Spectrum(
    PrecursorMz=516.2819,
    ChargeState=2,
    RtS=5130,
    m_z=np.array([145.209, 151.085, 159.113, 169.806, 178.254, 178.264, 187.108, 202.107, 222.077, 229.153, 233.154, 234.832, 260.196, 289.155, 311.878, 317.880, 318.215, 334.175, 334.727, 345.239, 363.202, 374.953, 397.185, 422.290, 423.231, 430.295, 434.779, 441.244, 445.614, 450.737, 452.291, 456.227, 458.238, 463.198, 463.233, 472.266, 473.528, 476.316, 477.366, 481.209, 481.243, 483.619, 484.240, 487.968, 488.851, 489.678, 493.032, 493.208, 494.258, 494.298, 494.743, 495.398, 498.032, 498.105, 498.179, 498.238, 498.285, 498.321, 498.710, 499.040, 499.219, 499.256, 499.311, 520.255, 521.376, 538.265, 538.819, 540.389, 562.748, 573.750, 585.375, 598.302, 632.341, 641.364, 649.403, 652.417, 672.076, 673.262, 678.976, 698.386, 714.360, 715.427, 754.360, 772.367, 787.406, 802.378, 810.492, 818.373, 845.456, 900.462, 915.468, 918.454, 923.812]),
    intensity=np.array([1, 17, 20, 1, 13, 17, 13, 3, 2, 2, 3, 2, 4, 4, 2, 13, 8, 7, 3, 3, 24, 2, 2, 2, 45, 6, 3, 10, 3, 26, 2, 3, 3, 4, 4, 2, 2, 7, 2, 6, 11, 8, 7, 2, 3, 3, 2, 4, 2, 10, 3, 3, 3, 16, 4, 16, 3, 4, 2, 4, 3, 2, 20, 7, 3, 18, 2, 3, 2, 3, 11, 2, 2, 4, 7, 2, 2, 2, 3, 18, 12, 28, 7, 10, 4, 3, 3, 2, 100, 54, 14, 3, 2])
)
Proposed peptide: SVFGFSFKL
Confidence: 0.99
Precursor mass error: +0.5 ppm | Protein's organism: Homo sapiens | Observed mass: 1030.549 Da
Fragment ions: 159.113 a2+, 187.108 b2+, 260.196 y2+, 334.175 b3+, 363.202 internal SFK, 423.231 y7++, 450.737 b8++, 494.298 y4+, 520.255 b5-H2O+, 538.265 b5+, 641.364 y5+, 698.386 y6+, 754.360 b7-H2O+, 772.367 b7+, 845.456 y7+, 900.462 b8+

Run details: Organism of origin: Homo sapiens. The sample: material: brain tumor tissue; clinical group: medulloblastoma; extract: HLA class I immunoprecipitation (W6/32). The peptides went into the measurement without being digested by a protease. Acquisition details: instrument Orbitrap Fusion Lumos, fragmentation CID.